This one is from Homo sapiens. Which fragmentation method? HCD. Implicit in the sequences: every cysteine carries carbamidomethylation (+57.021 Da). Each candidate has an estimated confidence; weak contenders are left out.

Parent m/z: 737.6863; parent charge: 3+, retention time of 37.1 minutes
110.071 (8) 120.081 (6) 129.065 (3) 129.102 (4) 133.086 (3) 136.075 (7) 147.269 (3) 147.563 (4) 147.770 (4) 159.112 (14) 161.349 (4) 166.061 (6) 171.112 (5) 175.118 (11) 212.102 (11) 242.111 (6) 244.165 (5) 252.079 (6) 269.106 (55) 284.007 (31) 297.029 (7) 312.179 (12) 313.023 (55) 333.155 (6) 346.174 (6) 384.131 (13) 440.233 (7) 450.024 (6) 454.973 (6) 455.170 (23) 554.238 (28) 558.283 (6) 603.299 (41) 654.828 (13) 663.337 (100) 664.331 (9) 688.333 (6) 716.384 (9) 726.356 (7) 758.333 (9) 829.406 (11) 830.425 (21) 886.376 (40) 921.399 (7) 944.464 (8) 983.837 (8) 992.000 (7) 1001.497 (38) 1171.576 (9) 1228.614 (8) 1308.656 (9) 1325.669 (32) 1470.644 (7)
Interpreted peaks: 663.337 y12^2+, 269.106 b2, 603.299 y4, 886.376 b8, 1001.497 y8, 1325.669 y12, 554.238 b5, 455.170 b4, 830.425 y6, 654.828 y12-NH3^2+, 384.131 b3, 312.179 y2, 829.406 y15^2+, 175.118 y1, 212.102 int(PGG), 1171.576 y10, 716.384 y5, 1308.656 y12-NH3, 758.333 b7, 110.071 imm H, 1228.614 y11, 944.464 y7, 440.233 y3, 136.075 imm Y, 333.155 int(FGQ), 120.081 imm F, 171.112 int(AV)
Assignment: MHDAVFGQPGGLGNNIYQHR [very high, 99%]
Mods: none | Chemical formula: C96H143N31O28S | Monoisotopic mass: 2210.0440 Da | Precursor mass error: -3.1 ppm | Matched intensity: 70% | Cleavages seen: 16 of 19 | Order not shown by the fragments: M1-H2, F6-G7, G11-L12